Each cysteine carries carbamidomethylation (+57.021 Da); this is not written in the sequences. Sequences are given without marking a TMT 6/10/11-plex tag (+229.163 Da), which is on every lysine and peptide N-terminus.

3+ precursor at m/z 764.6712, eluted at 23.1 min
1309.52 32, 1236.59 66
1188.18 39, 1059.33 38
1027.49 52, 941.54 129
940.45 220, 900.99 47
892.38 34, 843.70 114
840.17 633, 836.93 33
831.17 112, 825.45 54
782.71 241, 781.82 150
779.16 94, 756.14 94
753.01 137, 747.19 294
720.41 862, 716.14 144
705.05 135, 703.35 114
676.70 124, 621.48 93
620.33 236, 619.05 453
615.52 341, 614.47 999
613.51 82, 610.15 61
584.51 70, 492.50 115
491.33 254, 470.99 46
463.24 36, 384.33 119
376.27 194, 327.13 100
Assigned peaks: y1 = 376.27; y2 = 491.33; y3 = 620.33; y4^2+ = 384.33; y9^2+ = 676.70; y12^2+ = 840.17; b4 = 614.47; b6 = 825.45; b7 = 940.45; b7^2+ = 470.99; b8 = 1027.49; b10 = 1309.52; b13^2+ = 836.93; y8-98^2+ = 584.51; b14-18^2+ = 892.38; b4 isotope = 615.52; y3 isotope = 621.48; b7 isotope = 941.54
Best match: VDGIPNDSS(+79.97)DSEM(+15.99)EDK (moderate, 70%) or VDGIPNDSSDS(+79.97)EM(+15.99)EDK (very weak, 25%) or VDGIPNDS(+79.97)SDSEM(+15.99)EDK (very weak, 5%)
The fragments leave the site open.
Source protein: 3'-5' RNA helicase YTHDC2 (YTHDC2, Q9H6S0)
Location: 1082-1097
Protein's organism: Homo sapiens
Measured neutral mass: 2290.992 Da

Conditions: The sample was sourced from Homo sapiens. Conditions of this sample: strain: ALL-5 primary acute lymphoblastic leukemia cells; material: cells (G1 phase, elutriated); health: acute lymphoblastic leukemia; medium: Iscove's Modified Dulbecco's Medium with supplements; extract: phosphopeptide enriched (TiO2 and Fe-NTA). The sample was digested using trypsin. Acquisition was done on Orbitrap Fusion Lumos. Expect fragment mass errors of up to 0.5 m/z.